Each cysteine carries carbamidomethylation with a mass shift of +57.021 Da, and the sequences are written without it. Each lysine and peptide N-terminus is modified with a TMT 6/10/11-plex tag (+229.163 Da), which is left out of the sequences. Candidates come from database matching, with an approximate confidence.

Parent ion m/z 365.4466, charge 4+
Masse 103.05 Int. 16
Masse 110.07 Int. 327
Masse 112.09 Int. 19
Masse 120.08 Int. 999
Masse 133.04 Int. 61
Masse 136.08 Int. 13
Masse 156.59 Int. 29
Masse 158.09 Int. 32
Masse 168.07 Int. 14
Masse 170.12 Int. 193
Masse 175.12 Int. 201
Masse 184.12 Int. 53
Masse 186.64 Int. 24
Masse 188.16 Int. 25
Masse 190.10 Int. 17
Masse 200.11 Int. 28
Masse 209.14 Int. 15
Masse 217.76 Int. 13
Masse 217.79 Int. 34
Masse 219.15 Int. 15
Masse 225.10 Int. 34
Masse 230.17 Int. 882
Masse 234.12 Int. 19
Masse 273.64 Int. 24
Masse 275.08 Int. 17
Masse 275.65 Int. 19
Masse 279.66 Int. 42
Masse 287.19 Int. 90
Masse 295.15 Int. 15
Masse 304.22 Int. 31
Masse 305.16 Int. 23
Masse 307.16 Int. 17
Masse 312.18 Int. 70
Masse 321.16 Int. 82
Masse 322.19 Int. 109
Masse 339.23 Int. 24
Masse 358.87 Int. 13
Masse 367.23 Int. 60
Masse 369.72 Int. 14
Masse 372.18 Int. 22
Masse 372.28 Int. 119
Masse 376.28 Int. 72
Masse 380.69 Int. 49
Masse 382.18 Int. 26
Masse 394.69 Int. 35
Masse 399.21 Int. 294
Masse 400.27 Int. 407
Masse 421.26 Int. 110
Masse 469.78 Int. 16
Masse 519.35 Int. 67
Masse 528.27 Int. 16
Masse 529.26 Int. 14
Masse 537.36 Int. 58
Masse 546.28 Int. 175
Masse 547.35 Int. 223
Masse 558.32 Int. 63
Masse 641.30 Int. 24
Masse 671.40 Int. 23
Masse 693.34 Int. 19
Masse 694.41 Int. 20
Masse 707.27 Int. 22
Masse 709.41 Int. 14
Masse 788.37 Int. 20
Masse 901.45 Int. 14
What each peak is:
175.12  y(1)
322.19  y(2)
421.26  y(3)
558.32  y(4)
279.66  y(4)^2
671.40  y(5)
367.23  b(1)
184.12  b(1)^2
641.30  b(3)
321.16  b(3)^2
788.37  b(4)
394.69  b(4)^2
158.09  y(1)-NH3
305.16  y(2)-NH3
339.23  a(1)
110.07  imm. H
112.09  imm. R-NH3
120.08  imm. F
133.04  imm. C(cam)
230.17  intact tag
Peptide matches: {"HCNFLHVFR": "almost certain, 99%"}
Monoisotopic mass: 1457.7553 Da
Share of listed intensity explained: 57%
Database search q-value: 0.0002
Measured neutral mass: 1457.757 Da
Order not fixed by the main ion series: C2-N3

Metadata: Biological source: Rattus norvegicus. Recorded for this sample: material: adenohypophysis; multiplexed conditions: negative control and GnRH (gonadorelin) treated. Protease for the digest: trypsin. Fragmentation was carried out by HCD, with Q Exactive HF as the instrument.